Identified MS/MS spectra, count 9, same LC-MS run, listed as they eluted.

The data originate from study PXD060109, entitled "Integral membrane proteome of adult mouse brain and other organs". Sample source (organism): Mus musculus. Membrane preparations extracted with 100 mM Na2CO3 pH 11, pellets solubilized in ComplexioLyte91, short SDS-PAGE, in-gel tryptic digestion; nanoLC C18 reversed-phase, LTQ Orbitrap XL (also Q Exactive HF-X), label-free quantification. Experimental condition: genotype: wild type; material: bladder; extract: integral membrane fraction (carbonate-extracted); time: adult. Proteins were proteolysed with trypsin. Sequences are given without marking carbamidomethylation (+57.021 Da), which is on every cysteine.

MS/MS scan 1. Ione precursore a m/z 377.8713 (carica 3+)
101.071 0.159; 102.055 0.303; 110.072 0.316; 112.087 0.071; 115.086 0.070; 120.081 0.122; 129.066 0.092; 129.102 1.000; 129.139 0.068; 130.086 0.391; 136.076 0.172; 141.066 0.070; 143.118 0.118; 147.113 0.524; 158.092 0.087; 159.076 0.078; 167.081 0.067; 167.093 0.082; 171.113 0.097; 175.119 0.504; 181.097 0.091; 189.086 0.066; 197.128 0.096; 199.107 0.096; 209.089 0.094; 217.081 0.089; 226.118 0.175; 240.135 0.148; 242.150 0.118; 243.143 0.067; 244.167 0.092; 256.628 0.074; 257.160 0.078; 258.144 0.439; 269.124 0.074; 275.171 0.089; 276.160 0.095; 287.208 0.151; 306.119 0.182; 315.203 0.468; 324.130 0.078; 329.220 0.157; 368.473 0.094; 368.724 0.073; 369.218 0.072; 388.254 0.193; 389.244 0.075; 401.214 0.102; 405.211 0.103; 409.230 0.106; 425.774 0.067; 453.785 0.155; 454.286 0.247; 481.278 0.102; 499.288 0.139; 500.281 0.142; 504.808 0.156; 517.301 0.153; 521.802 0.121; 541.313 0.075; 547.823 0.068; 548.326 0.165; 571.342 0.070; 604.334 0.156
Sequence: NKPTSSELQK
Conf.: secure, 99%
Alternatives: none in contention
Observed mass: 1130.592 Da
Residues whose order the peaks leave open: N1-K2, P3-S5
Interpreted peaks: 101.071 -> immonium Q, 102.055 -> immonium E, 129.102 -> y1-H2O, 130.086 -> y1-NH3, 147.113 -> y1, 226.118 -> b2-NH3, 243.143 -> b2, 257.160 -> y2-H2O, 258.144 -> y2-NH3, 275.171 -> y2, 388.254 -> y3, 499.288 -> y4-H2O, 500.281 -> y4-NH3, 517.301 -> y4, 604.334 -> y5

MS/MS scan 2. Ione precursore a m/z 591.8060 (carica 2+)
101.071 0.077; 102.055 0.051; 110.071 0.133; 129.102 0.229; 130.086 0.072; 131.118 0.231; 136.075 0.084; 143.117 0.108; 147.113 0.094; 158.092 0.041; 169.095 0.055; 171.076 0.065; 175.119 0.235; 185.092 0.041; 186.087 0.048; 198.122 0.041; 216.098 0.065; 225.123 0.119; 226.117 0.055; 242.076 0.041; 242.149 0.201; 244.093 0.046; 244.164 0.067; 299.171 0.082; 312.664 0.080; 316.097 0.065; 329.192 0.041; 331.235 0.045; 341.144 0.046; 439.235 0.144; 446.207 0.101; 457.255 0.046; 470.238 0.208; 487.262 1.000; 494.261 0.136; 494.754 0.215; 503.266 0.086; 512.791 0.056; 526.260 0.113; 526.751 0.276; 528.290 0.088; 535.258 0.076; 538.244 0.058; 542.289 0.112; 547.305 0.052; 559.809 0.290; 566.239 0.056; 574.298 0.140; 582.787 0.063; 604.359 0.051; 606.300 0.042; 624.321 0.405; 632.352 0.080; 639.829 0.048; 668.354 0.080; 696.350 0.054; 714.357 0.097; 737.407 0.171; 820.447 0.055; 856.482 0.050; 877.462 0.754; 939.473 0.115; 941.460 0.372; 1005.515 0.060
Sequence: IQGM(ox)LHPNTR
Conf.: secure, 99%
Alternatives: none in contention
Observed mass: 1181.597 Da
Residues whose order the peaks leave open: P7-T9
Interpreted peaks: 101.071 -> immonium Q, 110.071 -> immonium H, 158.092 -> y1-NH3, 175.119 -> y1, 186.087 -> internal QG, 216.098 -> internal NT, 225.123 -> b2-NH3, 242.149 -> b2, 299.171 -> b3, 312.664 -> y5(2+), 446.207 -> b4, 470.238 -> y4-NH3, 487.262 -> y4, 503.266 -> y9-CH4SO(2+), 526.260 -> y9-H2O(2+), 526.751 -> y9-NH3(2+), 535.258 -> y9(2+), 559.809 -> prec-CH4SO(2+), 624.321 -> y5, 632.352 -> b6-CH4SO, 668.354 -> a6, 696.350 -> b6, 737.407 -> y6, 820.447 -> y7-CH4SO, 877.462 -> y8-CH4SO, 941.460 -> y8, 1005.515 -> y9-CH4SO

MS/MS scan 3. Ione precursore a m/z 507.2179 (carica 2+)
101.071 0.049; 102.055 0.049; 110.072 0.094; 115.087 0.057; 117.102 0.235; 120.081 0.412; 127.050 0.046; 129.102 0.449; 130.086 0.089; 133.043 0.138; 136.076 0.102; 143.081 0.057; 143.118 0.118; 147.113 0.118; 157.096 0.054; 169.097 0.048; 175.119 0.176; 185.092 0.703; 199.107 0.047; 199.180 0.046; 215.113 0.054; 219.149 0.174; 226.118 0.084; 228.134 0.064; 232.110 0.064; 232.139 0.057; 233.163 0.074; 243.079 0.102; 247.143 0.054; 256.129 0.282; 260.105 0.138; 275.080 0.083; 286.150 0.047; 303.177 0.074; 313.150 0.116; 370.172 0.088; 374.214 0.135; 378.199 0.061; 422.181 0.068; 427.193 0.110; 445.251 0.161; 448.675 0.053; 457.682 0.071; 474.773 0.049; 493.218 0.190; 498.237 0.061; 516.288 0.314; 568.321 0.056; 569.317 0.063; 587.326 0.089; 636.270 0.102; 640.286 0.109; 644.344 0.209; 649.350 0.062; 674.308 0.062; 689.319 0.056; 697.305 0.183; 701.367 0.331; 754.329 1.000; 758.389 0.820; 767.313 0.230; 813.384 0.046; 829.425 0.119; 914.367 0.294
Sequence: VCGGFACSR
Conf.: secure, 99%
Alternatives: none in contention
Observed mass: 1012.421 Da
Residues whose order the peaks leave open: C7-S8
Interpreted peaks: 120.081 -> immonium F, 133.043 -> immonium C(cam), 175.119 -> y1, 232.110 -> a2, 260.105 -> b2, 275.080 -> internal CGG, 422.181 -> y3, 448.675 -> y8-H2O(2+), 457.682 -> y8(2+), 493.218 -> y4, 640.286 -> y5, 697.305 -> y6, 754.329 -> y7, 914.367 -> y8

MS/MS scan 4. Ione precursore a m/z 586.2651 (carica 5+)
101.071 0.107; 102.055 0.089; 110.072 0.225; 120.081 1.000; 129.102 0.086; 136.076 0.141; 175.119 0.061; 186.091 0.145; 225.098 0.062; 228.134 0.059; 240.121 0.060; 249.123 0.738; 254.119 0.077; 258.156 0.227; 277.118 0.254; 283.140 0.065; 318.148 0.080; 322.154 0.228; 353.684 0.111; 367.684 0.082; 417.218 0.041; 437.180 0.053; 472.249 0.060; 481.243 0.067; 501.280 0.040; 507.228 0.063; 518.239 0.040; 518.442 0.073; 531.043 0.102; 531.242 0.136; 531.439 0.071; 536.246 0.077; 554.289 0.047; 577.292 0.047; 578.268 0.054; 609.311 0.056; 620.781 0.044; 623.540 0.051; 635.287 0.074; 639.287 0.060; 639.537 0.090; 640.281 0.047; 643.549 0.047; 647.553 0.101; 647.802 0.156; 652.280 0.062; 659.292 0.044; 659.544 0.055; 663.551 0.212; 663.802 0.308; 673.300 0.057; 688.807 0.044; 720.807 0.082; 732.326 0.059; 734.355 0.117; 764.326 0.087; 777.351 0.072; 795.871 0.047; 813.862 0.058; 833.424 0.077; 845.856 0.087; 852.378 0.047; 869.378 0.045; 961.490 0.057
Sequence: FEPGQSHAGVVQYSHNQMQEHVDM(ox)R
Conf.: probable, 90%
Alternatives: none in contention
Observed mass: 2926.289 Da
Residues whose order the peaks leave open: F1-E2, P3-Q12, N16-H21
Interpreted peaks: 101.071 -> immonium Q, 102.055 -> immonium E, 110.072 -> immonium H, 120.081 -> immonium F, 136.076 -> immonium Y, 175.119 -> y1, 225.098 -> internal SH, 228.134 -> internal VQ, 249.123 -> a2, 258.156 -> y2-CH4SO, 277.118 -> b2, 283.140 -> internal PGQ, 322.154 -> y2, 437.180 -> y3, 472.249 -> y4-CH4SO, 507.228 -> internal PGQSH, 518.239 -> y4-H2O, 531.043 -> y23(5+), 531.242 -> y23(5+)+i, 531.439 -> y23(5+)+2i, 536.246 -> y4, 578.268 -> internal PGQSHA, 609.311 -> y5-CH4SO, 652.280 -> y10(2+), 688.807 -> y11-CH4SO(2+), 720.807 -> y11(2+), 732.326 -> y12-CH4SO(2+), 764.326 -> y12(2+), 813.862 -> y13-CH4SO(2+), 845.856 -> y13(2+), 869.378 -> b23(3+)

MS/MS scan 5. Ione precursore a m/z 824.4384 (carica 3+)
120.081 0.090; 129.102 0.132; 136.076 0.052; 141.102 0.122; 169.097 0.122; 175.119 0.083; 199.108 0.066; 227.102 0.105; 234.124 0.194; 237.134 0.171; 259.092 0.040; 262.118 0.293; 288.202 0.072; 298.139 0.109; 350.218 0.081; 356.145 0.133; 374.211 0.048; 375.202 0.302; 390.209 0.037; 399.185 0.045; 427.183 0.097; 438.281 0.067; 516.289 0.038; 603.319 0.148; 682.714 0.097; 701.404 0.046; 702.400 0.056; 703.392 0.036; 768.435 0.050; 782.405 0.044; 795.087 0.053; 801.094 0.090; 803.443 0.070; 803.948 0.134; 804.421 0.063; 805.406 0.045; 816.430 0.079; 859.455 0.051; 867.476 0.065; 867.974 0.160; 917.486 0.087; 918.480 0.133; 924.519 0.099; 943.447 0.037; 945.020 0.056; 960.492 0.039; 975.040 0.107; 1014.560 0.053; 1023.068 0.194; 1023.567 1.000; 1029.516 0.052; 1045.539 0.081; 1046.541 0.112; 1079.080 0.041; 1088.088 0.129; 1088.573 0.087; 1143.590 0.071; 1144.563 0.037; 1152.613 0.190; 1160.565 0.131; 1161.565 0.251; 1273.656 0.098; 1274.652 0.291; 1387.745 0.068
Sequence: APEEPTIQANVVGIHVDRQELR
Conf.: probable, 90%
Alternatives: none in contention
Observed mass: 2470.293 Da
Residues whose order the peaks leave open: A1-P2, P5-I7, A9-V16, R18-E20
Interpreted peaks: 141.102 -> a2, 169.097 -> b2, 175.119 -> y1, 288.202 -> y2, 298.139 -> b3, 399.185 -> a4, 427.183 -> b4, 603.319 -> y10-NH3(2+), 701.404 -> y5, 803.443 -> y14(2+), 803.948 -> y14(2+)+i, 816.430 -> y6, 867.476 -> y15(2+), 1014.560 -> y18-NH3(2+), 1023.068 -> y18(2+), 1079.080 -> y19-NH3(2+), 1143.590 -> y20-NH3(2+)
Likely also present: NFILDQTNVSAAAQR, charge 2, m/z 824.43; its peaks: 262.118 -> b2, 375.202 -> b3, 516.289 -> y5, 917.486 -> y9, 1045.539 -> y10, 1160.565 -> y11, 1273.656 -> y12

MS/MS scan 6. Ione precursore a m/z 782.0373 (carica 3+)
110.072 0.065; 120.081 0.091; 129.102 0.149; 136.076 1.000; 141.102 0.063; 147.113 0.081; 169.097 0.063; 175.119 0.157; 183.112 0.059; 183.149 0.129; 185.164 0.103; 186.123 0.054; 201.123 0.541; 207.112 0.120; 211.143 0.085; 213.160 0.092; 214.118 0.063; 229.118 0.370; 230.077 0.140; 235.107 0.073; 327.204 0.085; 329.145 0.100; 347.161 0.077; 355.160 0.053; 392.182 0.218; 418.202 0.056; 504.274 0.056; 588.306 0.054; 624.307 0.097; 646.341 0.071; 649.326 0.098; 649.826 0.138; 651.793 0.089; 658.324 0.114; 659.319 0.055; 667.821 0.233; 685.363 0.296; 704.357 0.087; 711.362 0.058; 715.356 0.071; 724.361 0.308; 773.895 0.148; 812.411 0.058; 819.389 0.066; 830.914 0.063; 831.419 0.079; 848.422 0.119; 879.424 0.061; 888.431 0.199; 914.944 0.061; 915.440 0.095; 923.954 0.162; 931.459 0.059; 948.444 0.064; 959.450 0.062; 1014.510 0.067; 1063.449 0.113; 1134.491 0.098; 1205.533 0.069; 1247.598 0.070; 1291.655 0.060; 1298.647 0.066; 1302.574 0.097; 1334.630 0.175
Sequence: LCGVEVPLSSPAADEDAETEVR
Conf.: probable, 90%
Alternatives: none in contention
Observed mass: 2343.090 Da
Residues whose order the peaks leave open: L1-V6, P7-S10, A17-E18, T19-V21
Interpreted peaks: 175.119 -> y1, 504.274 -> y4, 651.793 -> y12(2+), 658.324 -> b6, 704.357 -> y6, 819.389 -> y7, 948.444 -> y8, 1063.449 -> y9, 1134.491 -> y10, 1205.533 -> y11, 1302.574 -> y12

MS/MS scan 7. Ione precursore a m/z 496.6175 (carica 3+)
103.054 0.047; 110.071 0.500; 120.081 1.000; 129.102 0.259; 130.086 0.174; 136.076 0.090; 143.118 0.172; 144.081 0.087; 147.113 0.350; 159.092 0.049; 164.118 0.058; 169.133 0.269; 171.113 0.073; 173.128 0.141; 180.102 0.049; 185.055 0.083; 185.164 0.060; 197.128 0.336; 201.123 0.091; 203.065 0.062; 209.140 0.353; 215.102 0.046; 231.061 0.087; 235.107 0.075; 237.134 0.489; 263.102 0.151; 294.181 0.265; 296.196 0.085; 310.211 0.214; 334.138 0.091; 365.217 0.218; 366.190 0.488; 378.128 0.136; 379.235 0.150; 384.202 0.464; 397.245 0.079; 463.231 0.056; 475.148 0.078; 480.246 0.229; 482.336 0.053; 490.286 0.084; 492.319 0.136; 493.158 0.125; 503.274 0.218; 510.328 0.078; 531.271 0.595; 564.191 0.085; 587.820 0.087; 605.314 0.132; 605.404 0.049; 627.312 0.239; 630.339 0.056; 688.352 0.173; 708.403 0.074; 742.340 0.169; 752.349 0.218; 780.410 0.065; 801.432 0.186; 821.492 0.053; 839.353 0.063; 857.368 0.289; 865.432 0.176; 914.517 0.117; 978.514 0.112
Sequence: ISLPVILM(ox)DETLK
Conf.: secure, 99%
Alternatives: none in contention
Observed mass: 1486.831 Da
Residues whose order the peaks leave open: I1-S2, P4-V5, E10-L12
Interpreted peaks: 129.102 -> y1-H2O, 130.086 -> y1-NH3, 147.113 -> y1, 173.128 -> a2, 201.123 -> b2, 237.134 -> y4-NH3(2+), 296.196 -> b3-H2O, 310.211 -> internal LPV, 397.245 -> internal SLPV, 482.336 -> a5, 490.286 -> y4, 492.319 -> b5-H2O, 493.158 -> internal M(ox)DET, 510.328 -> b5, 587.820 -> y10(2+), 605.314 -> y5, 605.404 -> b6-H2O, 688.352 -> y6-CH4SO, 752.349 -> y6, 801.432 -> y7-CH4SO, 865.432 -> y7, 914.517 -> y8-CH4SO, 978.514 -> y8

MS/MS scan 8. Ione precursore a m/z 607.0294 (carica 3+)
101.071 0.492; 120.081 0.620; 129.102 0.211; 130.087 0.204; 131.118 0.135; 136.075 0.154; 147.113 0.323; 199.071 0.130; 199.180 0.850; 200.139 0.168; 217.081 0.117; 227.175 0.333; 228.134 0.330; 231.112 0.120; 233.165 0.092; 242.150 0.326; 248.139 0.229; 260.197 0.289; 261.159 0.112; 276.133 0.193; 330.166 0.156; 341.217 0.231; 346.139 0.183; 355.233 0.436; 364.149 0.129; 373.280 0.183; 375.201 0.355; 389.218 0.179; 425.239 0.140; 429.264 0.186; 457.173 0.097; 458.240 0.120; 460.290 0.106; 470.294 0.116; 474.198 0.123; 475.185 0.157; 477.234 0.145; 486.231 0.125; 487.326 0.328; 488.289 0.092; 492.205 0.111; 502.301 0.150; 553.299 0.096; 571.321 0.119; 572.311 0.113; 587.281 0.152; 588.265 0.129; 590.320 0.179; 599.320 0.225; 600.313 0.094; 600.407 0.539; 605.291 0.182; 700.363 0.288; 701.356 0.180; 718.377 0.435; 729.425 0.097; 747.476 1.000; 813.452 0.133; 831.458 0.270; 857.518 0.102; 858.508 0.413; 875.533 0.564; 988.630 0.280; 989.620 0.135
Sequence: LIQFSEILQFLNILK
Conf.: secure, 99%
Alternatives: none in contention
Observed mass: 1818.066 Da
Residues whose order the peaks leave open: S5-E6
Interpreted peaks: 101.071 -> immonium Q, 120.081 -> immonium F, 129.102 -> y1-H2O, 130.087 -> y1-NH3, 147.113 -> y1, 199.071 -> internal SE-H2O, 199.180 -> a2, 200.139 -> internal LN-CO, 217.081 -> internal SE, 227.175 -> b2, 228.134 -> internal LN, 233.165 -> internal FL-CO, 242.150 -> internal IQ, 248.139 -> internal QF-CO, 260.197 -> y2, 261.159 -> internal FL, 276.133 -> internal QF, 330.166 -> internal SEI, 341.217 -> internal LNI, 346.139 -> internal FSE-H2O, 355.233 -> b3, 364.149 -> internal FSE, 373.280 -> y3, 375.201 -> internal FLN, 389.218 -> internal IQF, 470.294 -> y4-NH3, 477.234 -> internal FSEI, 487.326 -> y4, 488.289 -> internal FLNI, 492.205 -> internal QFSE, 502.301 -> b4, 571.321 -> b5-H2O, 572.311 -> b5-NH3, 600.407 -> y5, 700.363 -> b6-H2O, 701.356 -> b6-NH3, 718.377 -> b6, 747.476 -> y6, 813.452 -> b7-H2O, 831.458 -> b7, 858.508 -> y7-NH3, 875.533 -> y7

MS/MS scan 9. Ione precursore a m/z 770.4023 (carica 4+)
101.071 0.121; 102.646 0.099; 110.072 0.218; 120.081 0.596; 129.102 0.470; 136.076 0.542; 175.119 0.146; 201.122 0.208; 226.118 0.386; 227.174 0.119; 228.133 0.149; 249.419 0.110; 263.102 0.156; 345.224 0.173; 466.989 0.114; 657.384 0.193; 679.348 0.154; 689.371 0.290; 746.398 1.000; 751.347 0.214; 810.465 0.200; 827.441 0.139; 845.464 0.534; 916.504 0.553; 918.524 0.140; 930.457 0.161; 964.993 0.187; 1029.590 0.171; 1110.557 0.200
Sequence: GEHWALGPEAGSSLLLCSALLAVGCALGLR
Conf.: probable, 90%
Alternatives: none in contention
Observed mass: 3077.580 Da
Residues whose order the peaks leave open: G1-G7, P8-L20, C25-L27, G28-L29
Interpreted peaks: 110.072 -> immonium H, 175.119 -> y1, 201.122 -> internal SL, 227.174 -> internal LL, 228.133 -> internal AVG, 345.224 -> y3, 689.371 -> y6, 746.398 -> y7, 751.347 -> b7, 845.464 -> y8, 916.504 -> y9, 1029.590 -> y10